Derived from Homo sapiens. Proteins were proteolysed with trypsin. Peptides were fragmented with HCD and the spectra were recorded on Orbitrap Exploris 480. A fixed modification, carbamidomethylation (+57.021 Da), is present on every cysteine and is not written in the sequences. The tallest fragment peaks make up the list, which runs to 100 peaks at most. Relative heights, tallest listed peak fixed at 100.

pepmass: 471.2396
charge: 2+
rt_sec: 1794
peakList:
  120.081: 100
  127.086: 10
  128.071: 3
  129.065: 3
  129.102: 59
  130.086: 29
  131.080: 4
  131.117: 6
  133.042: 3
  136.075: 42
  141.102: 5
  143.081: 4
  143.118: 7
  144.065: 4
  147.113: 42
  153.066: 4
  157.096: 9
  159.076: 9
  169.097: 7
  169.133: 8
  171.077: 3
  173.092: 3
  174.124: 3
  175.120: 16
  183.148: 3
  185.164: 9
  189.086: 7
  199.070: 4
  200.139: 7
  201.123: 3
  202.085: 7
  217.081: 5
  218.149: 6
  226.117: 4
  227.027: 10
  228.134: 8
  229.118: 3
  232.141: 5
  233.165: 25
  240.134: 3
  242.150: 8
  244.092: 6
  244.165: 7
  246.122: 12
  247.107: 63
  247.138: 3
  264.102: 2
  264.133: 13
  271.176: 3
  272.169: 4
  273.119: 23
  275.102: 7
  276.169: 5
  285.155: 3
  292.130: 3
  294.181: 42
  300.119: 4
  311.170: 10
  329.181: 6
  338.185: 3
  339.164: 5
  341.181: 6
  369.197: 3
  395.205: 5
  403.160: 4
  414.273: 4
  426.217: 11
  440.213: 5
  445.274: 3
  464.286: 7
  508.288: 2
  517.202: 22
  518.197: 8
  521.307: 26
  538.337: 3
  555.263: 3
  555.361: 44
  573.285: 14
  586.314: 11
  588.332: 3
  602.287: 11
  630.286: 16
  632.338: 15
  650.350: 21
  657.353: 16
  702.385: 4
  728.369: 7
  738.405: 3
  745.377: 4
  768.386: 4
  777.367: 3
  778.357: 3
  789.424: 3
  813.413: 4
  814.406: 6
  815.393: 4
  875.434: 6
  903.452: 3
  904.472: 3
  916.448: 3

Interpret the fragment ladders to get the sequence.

The precursor has m/z 471.2396 and charge 2+, which gives a neutral mass of 940.465 Da.

y ladder (C-terminus first), start = water + proton (19.018):
y1 147.113: +128.095 = K
y2 294.181: +147.068 = F
y4 464.286: +170.105 = perhaps A + V, or G + L/I (order unknown)
y5 521.307: +57.021 = G
y6 650.350: +129.043 = E
y7 813.413: +163.063 = Y
Spacing between the final y ion and MH+: 128.06 = Q

Combined: QYEG<gap 170.105>FK. These steps give only the mass of each gap.

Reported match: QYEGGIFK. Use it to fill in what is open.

170.105 Da is GI, whose residues add up to 170.106.
Peptide mass: 940.465 Da (calculated).

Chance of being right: 99%
Ion assignments: 147.113 = y1, 294.181 = y2, 464.286 = y4, 521.307 = y5, 650.350 = y6, 813.413 = y7, 292.130 = b2, 129.102 = y1-H2O, 130.086 = y1-NH3, 276.169 = y2-H2O, 632.338 = y6-H2O, 275.102 = b2-NH3, 403.160 = b3-H2O, 517.202 = b5-H2O, 630.286 = b6-H2O, 264.133 = a2, 228.134 = internal GGI, 244.092 = internal EGG, 120.081 = immonium F, 136.075 = immonium Y